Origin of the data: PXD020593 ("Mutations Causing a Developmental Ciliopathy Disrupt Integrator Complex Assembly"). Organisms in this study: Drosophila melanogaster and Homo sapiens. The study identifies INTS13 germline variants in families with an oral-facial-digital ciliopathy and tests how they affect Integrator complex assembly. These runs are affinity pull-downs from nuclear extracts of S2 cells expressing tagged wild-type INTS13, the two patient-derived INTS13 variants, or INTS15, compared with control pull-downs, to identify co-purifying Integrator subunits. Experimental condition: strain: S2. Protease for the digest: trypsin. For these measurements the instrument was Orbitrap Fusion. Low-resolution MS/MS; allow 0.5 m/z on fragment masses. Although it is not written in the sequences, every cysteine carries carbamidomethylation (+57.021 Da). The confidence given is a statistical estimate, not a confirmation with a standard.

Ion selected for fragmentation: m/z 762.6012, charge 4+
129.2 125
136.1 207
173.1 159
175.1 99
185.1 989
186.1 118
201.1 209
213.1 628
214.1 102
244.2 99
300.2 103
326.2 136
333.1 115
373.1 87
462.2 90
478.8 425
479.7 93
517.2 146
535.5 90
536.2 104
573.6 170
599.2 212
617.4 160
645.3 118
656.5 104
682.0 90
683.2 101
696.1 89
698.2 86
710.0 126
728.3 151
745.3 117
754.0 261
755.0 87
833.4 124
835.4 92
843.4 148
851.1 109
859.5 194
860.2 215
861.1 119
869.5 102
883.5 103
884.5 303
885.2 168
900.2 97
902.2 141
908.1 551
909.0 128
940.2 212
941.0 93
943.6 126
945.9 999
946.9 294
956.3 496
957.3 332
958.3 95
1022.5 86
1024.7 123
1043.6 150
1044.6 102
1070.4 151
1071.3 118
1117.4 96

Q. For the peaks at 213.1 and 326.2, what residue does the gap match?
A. Spacing 113.1 -> leucine or isoleucine (L/I), residue mass 113.1.

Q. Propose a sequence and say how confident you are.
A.
1. LVLATTLREDGCPDSGEYNPMEHEGTR - confident

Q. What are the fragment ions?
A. immonium Y at 136.1, y1 at 175.1, a2 at 185.1, b2 at 213.1, y5(2+) or b6(2+) at 300.2, b3 at 326.2, y3 at 333.1, y4 at 462.2, y8(2+) at 478.8, y5 at 599.2, y10(2+) at 617.4, y6 at 728.3, y13(2+) at 754.0, b16(2+) at 843.4, y15(2+) at 860.2, y23(3+) at 884.5, b17(2+) or y24(3+) at 908.1, y25(3+) at 945.9, y8 at 956.3, y8 13C at 957.3, y9 at 1070.4, y9 13C at 1071.3

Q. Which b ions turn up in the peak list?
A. b2, b3 and b16.

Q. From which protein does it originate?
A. DNA-directed RNA polymerases I, II, and III subunit RPABC3 (Polr2H, Q9VNZ3, Drosophila melanogaster), residues 58 to 84.

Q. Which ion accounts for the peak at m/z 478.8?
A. At m/z 478.8: y8(2+), corresponding to the last 8 residues (PMEHEGTR), charge 2+.

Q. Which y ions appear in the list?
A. y1, y3, y4, y5, y6, y8, y9, y10, y13, y15, y23 and y25.